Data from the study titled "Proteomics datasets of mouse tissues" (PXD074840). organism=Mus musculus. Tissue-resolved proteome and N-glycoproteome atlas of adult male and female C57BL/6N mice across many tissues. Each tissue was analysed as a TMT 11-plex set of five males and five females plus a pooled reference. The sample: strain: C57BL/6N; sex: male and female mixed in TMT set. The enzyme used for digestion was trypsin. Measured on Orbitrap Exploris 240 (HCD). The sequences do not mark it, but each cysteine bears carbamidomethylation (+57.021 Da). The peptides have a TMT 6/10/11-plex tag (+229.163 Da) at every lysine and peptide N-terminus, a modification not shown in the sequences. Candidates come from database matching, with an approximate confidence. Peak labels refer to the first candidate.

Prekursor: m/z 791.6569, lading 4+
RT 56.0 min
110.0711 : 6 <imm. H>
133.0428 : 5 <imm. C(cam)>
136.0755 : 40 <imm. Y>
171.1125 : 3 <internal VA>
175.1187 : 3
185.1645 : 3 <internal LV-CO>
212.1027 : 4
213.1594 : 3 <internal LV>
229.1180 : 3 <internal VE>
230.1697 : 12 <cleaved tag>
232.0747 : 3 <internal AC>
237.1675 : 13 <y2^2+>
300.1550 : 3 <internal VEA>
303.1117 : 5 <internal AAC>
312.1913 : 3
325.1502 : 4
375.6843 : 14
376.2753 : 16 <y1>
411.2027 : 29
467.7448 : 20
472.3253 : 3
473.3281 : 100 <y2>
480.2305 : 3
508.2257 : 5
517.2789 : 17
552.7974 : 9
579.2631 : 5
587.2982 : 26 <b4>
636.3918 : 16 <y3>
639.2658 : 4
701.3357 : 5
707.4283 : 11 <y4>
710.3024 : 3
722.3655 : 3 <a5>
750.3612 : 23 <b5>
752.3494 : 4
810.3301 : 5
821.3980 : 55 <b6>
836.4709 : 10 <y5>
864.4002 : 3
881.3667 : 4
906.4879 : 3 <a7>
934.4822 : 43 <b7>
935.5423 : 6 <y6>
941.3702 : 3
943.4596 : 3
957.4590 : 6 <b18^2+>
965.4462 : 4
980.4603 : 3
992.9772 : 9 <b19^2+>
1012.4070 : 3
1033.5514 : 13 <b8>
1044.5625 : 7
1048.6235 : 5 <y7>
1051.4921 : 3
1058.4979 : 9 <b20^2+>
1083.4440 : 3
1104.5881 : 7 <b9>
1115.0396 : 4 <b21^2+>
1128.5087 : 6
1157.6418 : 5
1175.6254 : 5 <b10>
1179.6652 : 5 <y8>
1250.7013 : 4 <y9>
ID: DGGQYALVAACAAGGQGHAMIVEAYPK, 0.99
Modifications: only the fixed ones | Molecular formula: C133[13C]8H221N35[15N]2O41S2 | Intensity explained: 72% | Bond coverage: 16 of 26 | Residues whose order the peaks leave open: D1-Q4, C11-H18